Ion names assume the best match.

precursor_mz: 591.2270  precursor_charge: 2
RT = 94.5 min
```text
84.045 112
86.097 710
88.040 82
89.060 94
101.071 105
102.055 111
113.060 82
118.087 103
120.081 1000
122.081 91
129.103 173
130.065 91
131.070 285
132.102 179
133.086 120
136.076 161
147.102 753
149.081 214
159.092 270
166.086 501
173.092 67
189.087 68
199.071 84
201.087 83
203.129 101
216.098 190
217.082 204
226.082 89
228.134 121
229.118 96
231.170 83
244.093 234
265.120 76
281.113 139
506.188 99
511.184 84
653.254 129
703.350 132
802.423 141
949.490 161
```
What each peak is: 84.045 -> imm. E-H2O | 88.040 -> imm. D | 102.055 -> imm. E | 120.081 -> imm. F | 166.086 -> y1 | 216.098 -> a2 | 226.082 -> b2-H2O | 244.093 -> b2 | 281.113 -> y2 | 506.188 -> b4 | 511.184 -> y4-H2O | 653.254 -> b5
Candidate peptides:
1. NEFDFM(ox)TDF (99%)
PTMs: oxidation on M6; Chemical formula: C53H68N10O19S; Precursor mass error: +1.0 ppm; Intensity explained: 36%; Protein match: Cbp/p300-interacting transactivator 2 (CITED2, Q99967); Neutral mass: 1180.439 Da

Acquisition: The sample was obtained from Homo sapiens. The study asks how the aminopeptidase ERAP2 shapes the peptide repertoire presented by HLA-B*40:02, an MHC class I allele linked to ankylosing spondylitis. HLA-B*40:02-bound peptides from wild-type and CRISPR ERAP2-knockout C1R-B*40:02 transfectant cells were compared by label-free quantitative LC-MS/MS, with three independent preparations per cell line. Recorded for this sample: strain: HMy2.C1R transfected with HLA-B*40:02; material: B lymphoblastoid cells; extract: HLA class I-bound peptides (W6/32 immunoaffinity, acid elution). Proteolytic digestion was not part of the sample preparation. Instrument and fragmentation method: Q Exactive, HCD.